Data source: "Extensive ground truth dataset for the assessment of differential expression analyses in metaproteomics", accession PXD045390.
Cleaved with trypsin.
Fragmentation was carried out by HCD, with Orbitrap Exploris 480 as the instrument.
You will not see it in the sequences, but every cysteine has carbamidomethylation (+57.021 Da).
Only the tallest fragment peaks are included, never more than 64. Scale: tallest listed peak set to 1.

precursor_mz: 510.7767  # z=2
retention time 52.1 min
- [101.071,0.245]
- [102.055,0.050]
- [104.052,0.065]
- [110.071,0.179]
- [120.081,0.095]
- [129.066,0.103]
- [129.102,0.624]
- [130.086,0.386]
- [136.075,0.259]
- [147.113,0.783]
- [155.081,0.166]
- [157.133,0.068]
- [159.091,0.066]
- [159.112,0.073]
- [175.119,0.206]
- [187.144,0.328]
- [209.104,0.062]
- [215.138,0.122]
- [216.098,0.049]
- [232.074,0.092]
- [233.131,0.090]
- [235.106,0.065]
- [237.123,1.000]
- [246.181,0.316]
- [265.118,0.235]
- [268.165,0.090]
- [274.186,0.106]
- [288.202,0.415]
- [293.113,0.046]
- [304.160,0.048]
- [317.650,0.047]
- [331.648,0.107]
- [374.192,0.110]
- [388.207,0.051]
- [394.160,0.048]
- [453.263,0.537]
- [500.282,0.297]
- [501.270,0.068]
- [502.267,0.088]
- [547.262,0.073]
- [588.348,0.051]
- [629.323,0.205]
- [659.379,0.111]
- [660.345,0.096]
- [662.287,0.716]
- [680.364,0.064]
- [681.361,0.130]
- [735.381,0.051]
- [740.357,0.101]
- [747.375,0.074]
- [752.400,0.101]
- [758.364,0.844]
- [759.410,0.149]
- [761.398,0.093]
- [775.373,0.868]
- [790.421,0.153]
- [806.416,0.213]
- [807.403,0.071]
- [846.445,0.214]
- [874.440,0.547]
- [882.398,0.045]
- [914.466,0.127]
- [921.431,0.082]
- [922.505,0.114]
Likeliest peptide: DFRNEIVK, fairly confident, 95%
Mods: none
Theoretical neutral mass: 1019.5400 Da
Share of listed intensity explained: 42%
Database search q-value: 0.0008
Residues whose order the peaks leave open: F2-E5
Interpreted peaks: 147.113 [y1], 246.181 [y2], 453.263 [y7++], 662.287 [b5], 331.648 [b5++], 775.373 [b6], 874.440 [b7], 129.102 [y1-H2O], 130.086 [y1-NH3], 235.106 [a2], 747.375 [a6], 846.445 [a7], 502.267 [precursor-NH3++], 547.262 [int FRNE], 102.055 [imm E], 120.081 [imm F]
Likely also present: TYEEPDLR [z=2] - 175.119 [y1], 265.118 [b2], 288.202 [y2], 394.160 [b3], 500.282 [y4], 629.323 [y5], 758.364 [y6], 921.431 [y7]